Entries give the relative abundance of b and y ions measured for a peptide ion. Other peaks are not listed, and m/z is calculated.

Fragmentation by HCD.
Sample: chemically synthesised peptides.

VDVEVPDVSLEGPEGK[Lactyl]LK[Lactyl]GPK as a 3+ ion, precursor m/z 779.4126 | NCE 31
147.113 ... 15 "y1+";
215.103 ... 68 "b2+";
244.166 ... 29 "y2+";
251.155 ... 12 "y4++";
301.187 ... 87 "y3+";
314.171 ... 35 "b3+";
443.214 ... 81 "b4+";
500.787 ... 8 "y8++";
501.303 ... 53 "y4+";
542.282 ... 45 "b5+";
549.314 ... 43 "y9++";
577.824 ... 32 "y10++";
614.387 ... 27 "y5+";
639.335 ... 1 "b6+";
698.888 ... 8 "y12++";
754.362 ... 11 "b7+";
814.503 ... 14 "y6+";
853.430 ... 9 "b8+";
871.525 ... 51 "y7+";
897.978 ... 20 "y16++";
918.467 ... 5 "b17++";
940.462 ... 15 "b9+";
1000.567 ... 16 "y8+";
1061.568 ... 16 "y19++";
1097.620 ... 42 "y9+";
1154.642 ... 100 "y10+";
1239.610 ... 6 "b12+";
1283.684 ... 17 "y11+";
1336.663 ... 2 "b13+";
1396.768 ... 4 "y12+";
1483.800 ... 16 "y13+"

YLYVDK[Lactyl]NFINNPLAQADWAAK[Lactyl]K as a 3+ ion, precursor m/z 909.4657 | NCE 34
147.113 ... 18 "y1+";
277.155 ... 83 "b2+";
347.229 ... 58 "y2+";
418.266 ... 50 "y3+";
440.218 ... 39 "b3+";
484.740 ... 2 "b7++";
489.303 ... 40 "y4+";
495.256 ... 2 "y8++";
539.286 ... 8 "b4+";
558.274 ... 6 "b8++";
635.843 ... 13 "y11++";
654.313 ... 8 "b5+";
675.382 ... 51 "y5+";
728.859 ... 8 "b11++";
790.409 ... 45 "y6+";
854.429 ... 13 "b6+";
861.446 ... 56 "y7+";
968.472 ... 17 "b7+";
989.505 ... 51 "y8+";
1026.507 ... 4 "b17++";
1037.042 ... 1 "y17++";
1060.542 ... 100 "y9+";
1115.541 ... 28 "b8+";
1144.089 ... 4 "y19++";
1173.626 ... 19 "y10+";
1228.625 ... 10 "b9+";
1270.679 ... 56 "y11+";
1342.668 ... 9 "b10+";
1384.722 ... 6 "y12+";
1456.711 ... 12 "b11+";
1498.765 ... 7 "y13+"

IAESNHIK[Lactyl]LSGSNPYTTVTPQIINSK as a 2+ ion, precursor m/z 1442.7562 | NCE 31
147.113 ... 8 "y1+";
234.145 ... 14 "y2+";
314.171 ... 1 "b3+";
348.188 ... 34 "y3+";
401.203 ... 2 "b4+";
461.272 ... 44 "y4+";
574.356 ... 23 "y5+";
652.305 ... 47 "b6+";
760.889 ... 5 "b14++";
765.389 ... 49 "b7+";
799.467 ... 100 "y7+";
892.944 ... 3 "b16++";
900.515 ... 41 "y8+";
965.505 ... 31 "b8+";
999.583 ... 8 "y9+";
1078.589 ... 33 "b9+";
1100.631 ... 17 "y10+";
1165.621 ... 6 "b10+";
1201.679 ... 3 "y11+";
1222.643 ... 10 "b11+";
1309.675 ... 8 "b12+";
1369.703 ... 3 "b25++";
1423.718 ... 12 "b13+";
1461.795 ... 21 "y13+";
1719.891 ... 2 "y16+";
1784.881 ... 6 "b16+";
1806.923 ... 8 "y17+";
1885.929 ... 5 "b17+";
1920.007 ... 4 "y18+";
1984.997 ... 3 "b18+"

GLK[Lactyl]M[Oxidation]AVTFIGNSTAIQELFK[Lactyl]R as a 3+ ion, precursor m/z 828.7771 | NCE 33
171.113 ... 6 "b2+";
175.119 ... 31 "y1+";
261.655 ... 1 "y3++";
318.197 ... 1 "y4++";
344.689 ... 1 "b6++";
371.229 ... 33 "b3+";
375.235 ... 24 "y2+";
395.212 ... 2 "b7++";
446.748 ... 2 "y6++";
468.747 ... 2 "b8++";
503.290 ... 1 "y7++";
518.264 ... 16 "b4+";
522.303 ... 51 "y3+";
553.799 ... 1 "b10++";
589.301 ... 18 "b5+";
632.848 ... 1 "y10++";
635.388 ... 43 "y4+";
654.337 ... 2 "b12++";
688.370 ... 25 "b6+";
740.379 ... 1 "b14++";
764.430 ... 61 "y5+";
789.417 ... 12 "b7+";
892.489 ... 100 "y6+";
936.486 ... 16 "b8+";
948.515 ... 2 "y16++";
1005.573 ... 70 "y7+";
1049.570 ... 9 "b9+";
1076.610 ... 55 "y8+";
1106.591 ... 3 "b10+";
1177.658 ... 34 "y9+";
1220.634 ... 2 "b11+";
1264.690 ... 19 "y10+";
1307.666 ... 1 "b12+";
1378.733 ... 11 "y11+";
1435.754 ... 35 "y12+";
1479.751 ... 1 "b14+";
1548.838 ... 4 "y13+";
1695.906 ... 2 "y14+";
1796.954 ... 1 "y15+"

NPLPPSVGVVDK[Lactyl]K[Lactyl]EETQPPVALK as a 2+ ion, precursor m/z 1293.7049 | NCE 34
147.113 ... 8 "y1+";
212.103 ... 25 "b2+";
325.187 ... 41 "b3+";
331.234 ... 15 "y3+";
527.355 ... 12 "y5+";
624.408 ... 100 "y6+";
1111.599 ... 7 "y10+";
1131.615 ... 11 "y20++"

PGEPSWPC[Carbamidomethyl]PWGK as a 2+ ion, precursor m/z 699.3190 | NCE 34
147.113 ... 14 "y1+";
155.081 ... 68 "b2+";
204.134 ... 20 "y2+";
284.124 ... 68 "b3+";
381.177 ... 7 "b4+";
390.214 ... 9 "y3+";
487.266 ... 60 "y4+";
557.761 ... 6 "y9++";
647.297 ... 13 "y5+";
654.288 ... 10 "b6+";
744.350 ... 100 "y6+";
930.429 ... 17 "y7+";
1017.461 ... 14 "y8+";
1114.514 ... 60 "y9+";
1251.525 ... 5 "b11+";
1300.578 ... 9 "y11+"